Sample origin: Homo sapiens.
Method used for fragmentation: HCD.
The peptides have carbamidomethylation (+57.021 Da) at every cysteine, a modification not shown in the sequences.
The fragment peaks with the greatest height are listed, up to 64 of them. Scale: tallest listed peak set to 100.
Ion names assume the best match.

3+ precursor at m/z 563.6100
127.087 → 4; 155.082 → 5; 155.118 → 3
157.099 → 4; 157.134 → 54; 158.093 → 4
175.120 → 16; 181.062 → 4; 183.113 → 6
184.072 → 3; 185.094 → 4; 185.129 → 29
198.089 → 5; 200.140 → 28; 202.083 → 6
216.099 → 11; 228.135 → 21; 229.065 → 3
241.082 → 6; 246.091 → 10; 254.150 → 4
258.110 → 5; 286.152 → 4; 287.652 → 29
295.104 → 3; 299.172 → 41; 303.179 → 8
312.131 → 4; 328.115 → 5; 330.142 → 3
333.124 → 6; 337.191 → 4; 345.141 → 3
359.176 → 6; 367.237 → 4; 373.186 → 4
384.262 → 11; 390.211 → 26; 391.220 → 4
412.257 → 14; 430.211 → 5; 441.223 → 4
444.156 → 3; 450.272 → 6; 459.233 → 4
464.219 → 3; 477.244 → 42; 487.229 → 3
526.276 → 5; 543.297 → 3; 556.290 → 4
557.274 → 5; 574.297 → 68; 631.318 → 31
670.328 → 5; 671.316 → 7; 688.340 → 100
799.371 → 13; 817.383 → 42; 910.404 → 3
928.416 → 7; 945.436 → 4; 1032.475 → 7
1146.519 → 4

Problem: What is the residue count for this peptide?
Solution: Peptide length = 16 residues.

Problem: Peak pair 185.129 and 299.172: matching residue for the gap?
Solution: The peaks are 114.043 apart, matching asparagine (N) with residue mass 114.043.

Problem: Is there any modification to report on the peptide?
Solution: No, none.

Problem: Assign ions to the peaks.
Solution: 175.12: y1 +R, 303.18: y2 +Q, 390.21: y3 +S, 477.24: y4 +S, 574.30: y5 +P, 287.65: y5++, 631.32: y6 +G, 688.34: y7 +G, 817.38: y8 +E, 945.44: y9 +Q, 1032.48: y10 +S, 1146.52: y11 +N, 185.13: b2 +AL, 299.17: b3 +N, 412.26: b4 +I, 543.30: b5 +M, 158.09: y1-NH3, 286.15: y2-NH3, 373.19: y3-NH3, 459.23: y4-H2O, 556.29: y5-H2O, 557.27: y5-NH3, 670.33: y7-H2O, 671.32: y7-NH3, 799.37: y8-H2O, 928.42: y9-NH3, 464.22: y9-H2O++, 526.28: b5-NH3, 157.13: a2, 384.26: a4, 127.09: GP-CO internal, 155.08: GP internal, 157.10: PS-CO internal, 184.07: NS-H2O internal, 185.09: PS internal, 198.09: SQ-H2O internal, 200.14: LN-CO internal, 202.08: NS internal, 216.10: SQ internal, 228.14: LN internal, 246.09: MN internal, 258.11: QE internal, 312.13: NSQ-H2O internal, 330.14: NSQ internal, 333.12: MNS internal, 345.14: SQE internal, 359.18: NIM internal

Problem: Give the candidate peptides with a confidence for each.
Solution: ALNIMNSQEGGPSSQR
P(correct): 0.90

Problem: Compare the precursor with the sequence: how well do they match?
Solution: The m/z should be 563.6055 in theory, so the error is +7.9 ppm.